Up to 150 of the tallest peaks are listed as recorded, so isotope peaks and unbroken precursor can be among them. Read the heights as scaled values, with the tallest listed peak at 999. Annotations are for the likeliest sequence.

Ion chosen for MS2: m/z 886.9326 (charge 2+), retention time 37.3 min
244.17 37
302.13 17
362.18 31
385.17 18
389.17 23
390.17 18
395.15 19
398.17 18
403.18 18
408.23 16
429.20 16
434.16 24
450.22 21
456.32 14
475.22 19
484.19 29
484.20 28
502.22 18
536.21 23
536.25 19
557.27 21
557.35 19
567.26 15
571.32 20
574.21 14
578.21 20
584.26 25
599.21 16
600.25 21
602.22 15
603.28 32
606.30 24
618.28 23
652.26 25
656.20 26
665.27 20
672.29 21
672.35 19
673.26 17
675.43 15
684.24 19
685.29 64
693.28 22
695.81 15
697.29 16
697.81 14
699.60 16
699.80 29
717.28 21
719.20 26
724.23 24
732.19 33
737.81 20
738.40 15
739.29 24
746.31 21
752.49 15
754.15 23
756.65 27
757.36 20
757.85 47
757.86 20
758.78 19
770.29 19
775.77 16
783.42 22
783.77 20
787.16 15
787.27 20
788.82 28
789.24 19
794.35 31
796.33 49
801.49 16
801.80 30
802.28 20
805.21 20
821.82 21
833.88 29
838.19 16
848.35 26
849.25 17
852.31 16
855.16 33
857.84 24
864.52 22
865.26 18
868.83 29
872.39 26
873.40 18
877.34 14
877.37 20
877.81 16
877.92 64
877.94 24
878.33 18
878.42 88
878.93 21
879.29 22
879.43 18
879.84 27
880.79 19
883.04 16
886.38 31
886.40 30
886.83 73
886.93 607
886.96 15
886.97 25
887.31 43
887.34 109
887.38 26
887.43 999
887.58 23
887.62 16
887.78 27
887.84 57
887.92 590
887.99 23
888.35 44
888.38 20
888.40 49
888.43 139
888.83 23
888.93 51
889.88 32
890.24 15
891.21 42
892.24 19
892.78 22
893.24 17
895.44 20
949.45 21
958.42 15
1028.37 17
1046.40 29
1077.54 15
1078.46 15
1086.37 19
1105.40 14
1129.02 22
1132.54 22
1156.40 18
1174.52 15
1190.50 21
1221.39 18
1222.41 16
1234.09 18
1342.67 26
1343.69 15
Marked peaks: no ion series assigned
Peptide: no confident match
Precursor neutral mass: 1771.851 Da

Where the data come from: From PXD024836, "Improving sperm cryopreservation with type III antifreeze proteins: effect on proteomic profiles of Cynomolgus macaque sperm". Digestion of the proteins employed trypsin. Mass spectrometer: timsTOF Pro.